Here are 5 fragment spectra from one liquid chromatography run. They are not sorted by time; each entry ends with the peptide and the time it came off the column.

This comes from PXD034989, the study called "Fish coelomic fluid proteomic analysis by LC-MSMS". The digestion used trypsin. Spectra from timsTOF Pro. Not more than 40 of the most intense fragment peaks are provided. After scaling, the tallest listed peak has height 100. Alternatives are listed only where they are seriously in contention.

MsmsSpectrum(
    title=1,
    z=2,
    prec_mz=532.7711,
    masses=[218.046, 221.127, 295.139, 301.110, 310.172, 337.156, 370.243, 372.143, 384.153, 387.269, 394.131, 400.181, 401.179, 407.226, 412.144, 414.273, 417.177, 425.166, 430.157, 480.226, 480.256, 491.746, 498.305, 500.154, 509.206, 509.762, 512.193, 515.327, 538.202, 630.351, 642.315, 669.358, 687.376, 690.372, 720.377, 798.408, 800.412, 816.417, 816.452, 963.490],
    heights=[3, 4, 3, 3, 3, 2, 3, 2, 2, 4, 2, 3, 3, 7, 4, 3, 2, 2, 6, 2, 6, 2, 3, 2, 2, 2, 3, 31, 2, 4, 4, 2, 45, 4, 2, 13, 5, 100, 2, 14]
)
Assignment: TFEGDQVLR, very strong
Matched peaks:
mz,ion
816.417,y(7)
687.376,y(6)
515.327,y(4)
963.490,y(8)
798.408,y(7)-H2O
430.157,EGDQ internal
630.351,y(5)
221.127,a(2)
387.269,y(3)
498.305,y(4)-NH3
400.181,GDQV internal
370.243,y(3)-NH3
669.358,y(6)-H2O
417.177,b(4)-H2O
Elution time: 33.6 minutes

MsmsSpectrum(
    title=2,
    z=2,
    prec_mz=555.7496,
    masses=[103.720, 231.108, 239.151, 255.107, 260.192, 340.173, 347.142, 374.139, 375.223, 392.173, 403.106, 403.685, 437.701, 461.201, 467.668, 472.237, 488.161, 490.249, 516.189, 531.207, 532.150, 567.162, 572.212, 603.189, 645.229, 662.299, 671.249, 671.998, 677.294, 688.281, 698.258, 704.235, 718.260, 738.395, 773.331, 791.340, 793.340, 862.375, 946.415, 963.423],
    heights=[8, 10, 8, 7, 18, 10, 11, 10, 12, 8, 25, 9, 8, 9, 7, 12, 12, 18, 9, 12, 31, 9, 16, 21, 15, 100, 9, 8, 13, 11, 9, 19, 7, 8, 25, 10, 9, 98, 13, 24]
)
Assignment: FTAEGDDDIK, very strong
Matched peaks:
mz,ion
662.299,y(6)
862.375,y(8)
403.106,GDDD internal
773.331,y(7)-H2O
963.423,y(9)
490.249,y(4)
375.223,y(3)
472.237,y(4)-H2O
791.340,y(7)
718.260,b(7)-H2O
Elution time: 22.1 minutes

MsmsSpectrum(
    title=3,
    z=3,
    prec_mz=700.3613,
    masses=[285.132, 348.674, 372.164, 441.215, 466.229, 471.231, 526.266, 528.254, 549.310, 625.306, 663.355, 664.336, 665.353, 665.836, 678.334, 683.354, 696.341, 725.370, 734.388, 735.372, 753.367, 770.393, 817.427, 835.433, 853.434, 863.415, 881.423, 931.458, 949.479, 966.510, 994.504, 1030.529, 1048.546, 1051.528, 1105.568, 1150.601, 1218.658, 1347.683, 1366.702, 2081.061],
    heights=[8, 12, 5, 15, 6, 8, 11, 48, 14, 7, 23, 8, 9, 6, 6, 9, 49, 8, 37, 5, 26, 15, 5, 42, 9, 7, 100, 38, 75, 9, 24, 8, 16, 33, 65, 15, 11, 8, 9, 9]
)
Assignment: HFSVGPAGQLGVNTANNIFR, very strong
Matched peaks:
mz,ion
881.423,b(9)
949.479,y(8)
1105.568,y(10)
696.341,b(7)
528.254,b(5)
835.433,y(7)
931.458,y(8)-H2O
734.388,y(6)
1051.528,b(11)
753.367,b(8)
994.504,b(10)
663.355,y(5)
1048.546,y(9)
1150.601,b(12)
441.215,b(9) 2+
549.310,y(4)
348.674,b(7) 2+
1218.658,y(11)
526.266,b(11) 2+
665.353,y(12)-NH3 2+
966.510,a(10)
1030.529,y(9)-H2O
725.370,a(8)
1347.683,b(14)-H2O
471.231,b(4)
285.132,b(2)
625.306,b(6)
863.415,b(9)-H2O
678.334,b(7)-H2O
817.427,y(7)-H2O
372.164,b(3)
Elution time: 69.5 minutes

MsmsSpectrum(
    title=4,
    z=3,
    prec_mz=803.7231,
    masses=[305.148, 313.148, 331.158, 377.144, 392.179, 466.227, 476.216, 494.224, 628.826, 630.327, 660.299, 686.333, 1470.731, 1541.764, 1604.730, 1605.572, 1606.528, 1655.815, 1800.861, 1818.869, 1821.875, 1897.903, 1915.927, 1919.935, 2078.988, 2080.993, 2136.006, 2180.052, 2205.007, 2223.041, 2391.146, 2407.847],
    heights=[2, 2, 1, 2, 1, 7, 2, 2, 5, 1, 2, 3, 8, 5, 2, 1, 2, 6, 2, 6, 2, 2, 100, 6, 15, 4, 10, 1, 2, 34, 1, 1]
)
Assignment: SVSGYPYNAVDTPEC(+57.02)LEVRPR, very strong
Matched peaks:
mz,ion
1915.927,y(16)
2223.041,y(19)
2078.988,y(17)
2136.006,y(18)
1470.731,y(12)
466.227,a(5)
1655.815,y(14)
1818.869,y(15)
1541.764,y(13)
628.826,y(10) 2+
686.333,y(11) 2+
1897.903,y(16)-H2O
660.299,PYNAVD internal
494.224,b(5)
476.216,b(5)-H2O
313.148,b(4)-H2O
2205.007,y(19)-H2O
1800.861,y(15)-H2O
331.158,b(4)
Elution time: 59.1 minutes

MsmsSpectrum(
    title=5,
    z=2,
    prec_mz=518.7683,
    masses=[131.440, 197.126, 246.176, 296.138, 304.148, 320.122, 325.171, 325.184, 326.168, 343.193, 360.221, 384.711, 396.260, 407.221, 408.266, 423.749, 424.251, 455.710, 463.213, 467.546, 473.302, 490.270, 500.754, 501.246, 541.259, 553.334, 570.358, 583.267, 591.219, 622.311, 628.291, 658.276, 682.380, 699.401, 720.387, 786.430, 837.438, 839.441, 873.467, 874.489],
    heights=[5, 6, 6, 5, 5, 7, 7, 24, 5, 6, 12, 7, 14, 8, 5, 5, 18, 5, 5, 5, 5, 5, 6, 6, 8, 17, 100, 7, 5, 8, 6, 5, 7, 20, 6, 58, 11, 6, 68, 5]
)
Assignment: YSSEPLNVK, very strong
Matched peaks:
mz,ion
570.358,y(5)
873.467,y(8)
786.430,y(7)
325.184,PLN internal
699.401,y(6)
424.251,PLNV internal
553.334,y(5)-NH3
360.221,y(3)
320.122,b(3)-H2O
384.711,y(7)-H2O 2+
682.380,y(6)-NH3
246.176,y(2)
343.193,y(3)-NH3
473.302,y(4)
Elution time: 22.9 minutes